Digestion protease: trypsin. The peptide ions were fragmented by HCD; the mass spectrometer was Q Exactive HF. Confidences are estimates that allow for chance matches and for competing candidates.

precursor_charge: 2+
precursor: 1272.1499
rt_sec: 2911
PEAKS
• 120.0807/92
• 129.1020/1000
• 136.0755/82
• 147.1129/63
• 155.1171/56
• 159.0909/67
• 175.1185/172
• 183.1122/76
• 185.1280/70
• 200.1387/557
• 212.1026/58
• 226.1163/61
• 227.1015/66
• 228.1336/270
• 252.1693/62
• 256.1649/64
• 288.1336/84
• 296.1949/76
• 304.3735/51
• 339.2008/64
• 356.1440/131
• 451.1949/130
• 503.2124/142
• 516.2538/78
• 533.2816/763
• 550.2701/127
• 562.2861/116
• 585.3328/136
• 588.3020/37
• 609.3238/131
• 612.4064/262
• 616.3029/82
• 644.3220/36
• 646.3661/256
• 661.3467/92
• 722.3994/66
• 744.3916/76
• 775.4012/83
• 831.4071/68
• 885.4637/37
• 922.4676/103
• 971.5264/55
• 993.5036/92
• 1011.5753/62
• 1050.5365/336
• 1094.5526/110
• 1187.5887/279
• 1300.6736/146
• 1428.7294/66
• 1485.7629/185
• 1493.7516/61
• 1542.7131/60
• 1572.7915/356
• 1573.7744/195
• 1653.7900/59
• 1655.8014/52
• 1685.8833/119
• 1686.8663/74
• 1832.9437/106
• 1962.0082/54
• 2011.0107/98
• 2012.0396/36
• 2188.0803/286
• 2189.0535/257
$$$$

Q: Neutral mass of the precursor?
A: A neutral mass of 2542.285 Da follows from (m/z − 1.00728) × 2.

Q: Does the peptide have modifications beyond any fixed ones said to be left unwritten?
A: Modifications to report: none.

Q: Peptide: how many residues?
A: 23 residues.

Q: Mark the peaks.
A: 175.1185 [y(1) +R], 533.2816 [y(4) +PNF], 646.3661 [y(5) +I], 775.4012 [y(6) +E], 922.4676 [y(7) +F], 993.5036 [y(8) +A], 1050.5365 [y(9) +G], 1187.5887 [y(10) +H], 1300.6736 [y(11) +L], 1428.7294 [y(13) +GA], 1485.7629 [y(14) +G], 1572.7915 [y(15) +S], 1685.8833 [y(16) +I], 1832.9437 [y(17) +F], 1962.0082 [y(18) +E], 2188.0803 [y(20) +PE], 1094.5526 [y(20)++], 228.1336 [b(2) +NI], 971.5264 [b(8)], 1493.7516 [b(14)], 2011.0107 [b(19)], 516.2538 [y(4)-NH3], 339.2008 [b(3)-NH3], 200.1387 [a(2)], 185.1280 [AL internal], 212.1026 [PN internal], 227.1015 [PE internal], 356.1440 [PEE internal], 503.2124 [PEEF internal], 120.0807 [immonium F]

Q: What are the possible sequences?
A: {"NIKPEEFISGGALHGAFEIPNFR": "99%"}

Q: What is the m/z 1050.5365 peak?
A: m/z 1050.5365 represents y(9), namely the last 9 residues (GAFEIPNFR), charge 1+.

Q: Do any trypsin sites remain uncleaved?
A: Zero.